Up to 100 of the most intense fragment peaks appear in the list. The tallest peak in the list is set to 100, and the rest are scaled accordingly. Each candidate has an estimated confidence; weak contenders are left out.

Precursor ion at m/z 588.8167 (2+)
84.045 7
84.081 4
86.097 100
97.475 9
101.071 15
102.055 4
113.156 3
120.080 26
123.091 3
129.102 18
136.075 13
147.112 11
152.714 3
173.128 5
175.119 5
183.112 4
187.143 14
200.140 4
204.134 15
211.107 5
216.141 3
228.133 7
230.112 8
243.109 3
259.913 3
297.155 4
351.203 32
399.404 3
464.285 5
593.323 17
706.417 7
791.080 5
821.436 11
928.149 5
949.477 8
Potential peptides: {"INQDIEIFGK": "secure, 99%"}
Molecular formula: C53H85N13O17
Calculated mass: 1175.6186 Da
Precursor error: +0.2 ppm
Intensity explained: 75%
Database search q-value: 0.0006
Stretches of unproven order: I1-N2
Fragment ions:
84.045 → imm. E-H2O
84.081 → imm. K-NH3
86.097 → imm. L/I
101.071 → imm. Q
102.055 → imm. E
120.080 → imm. F
129.102 → y1-H2O
147.112 → y1
200.140 → a2
204.134 → y2
211.107 → b2-NH3
228.133 → b2
243.109 → int NQ
351.203 → y3
464.285 → y4
593.323 → y5
706.417 → y6
821.436 → y7

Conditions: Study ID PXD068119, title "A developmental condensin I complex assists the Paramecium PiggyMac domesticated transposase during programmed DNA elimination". Species of origin: Paramecium tetraurelia. The proteins were cleaved with trypsin. Spectrometer: timsTOF Pro 2.